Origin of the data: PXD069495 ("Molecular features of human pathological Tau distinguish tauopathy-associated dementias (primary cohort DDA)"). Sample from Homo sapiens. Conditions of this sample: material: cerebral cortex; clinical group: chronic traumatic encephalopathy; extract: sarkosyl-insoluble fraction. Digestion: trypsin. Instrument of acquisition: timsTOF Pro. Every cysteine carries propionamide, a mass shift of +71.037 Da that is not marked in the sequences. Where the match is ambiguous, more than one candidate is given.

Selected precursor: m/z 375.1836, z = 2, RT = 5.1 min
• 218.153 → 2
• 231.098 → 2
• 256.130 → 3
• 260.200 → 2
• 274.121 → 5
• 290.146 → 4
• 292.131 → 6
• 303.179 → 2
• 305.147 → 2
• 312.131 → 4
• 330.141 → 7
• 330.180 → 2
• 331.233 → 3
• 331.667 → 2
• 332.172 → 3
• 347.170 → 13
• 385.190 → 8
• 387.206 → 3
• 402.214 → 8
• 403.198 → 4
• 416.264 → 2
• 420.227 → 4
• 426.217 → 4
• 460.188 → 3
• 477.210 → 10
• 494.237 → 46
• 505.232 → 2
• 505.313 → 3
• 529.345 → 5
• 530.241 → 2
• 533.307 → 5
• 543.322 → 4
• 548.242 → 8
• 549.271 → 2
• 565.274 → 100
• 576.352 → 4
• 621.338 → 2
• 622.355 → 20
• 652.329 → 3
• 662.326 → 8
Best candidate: SPAFGDR - high
Chemical formula: C32H48N10O11
Bonds covered: 5 of 6
Protein match: Delta-aminolevulinic acid dehydratase (ALAD, P13716)
Interpreted peaks: 256.130 -> b3, 290.146 -> y2, 330.141 -> y3-NH3, 331.667 -> y6^2, 347.170 -> y3, 385.190 -> b4-H2O, 403.198 -> b4, 477.210 -> y4-NH3, 494.237 -> y4, 548.242 -> y5-NH3, 565.274 -> y5, 662.326 -> y6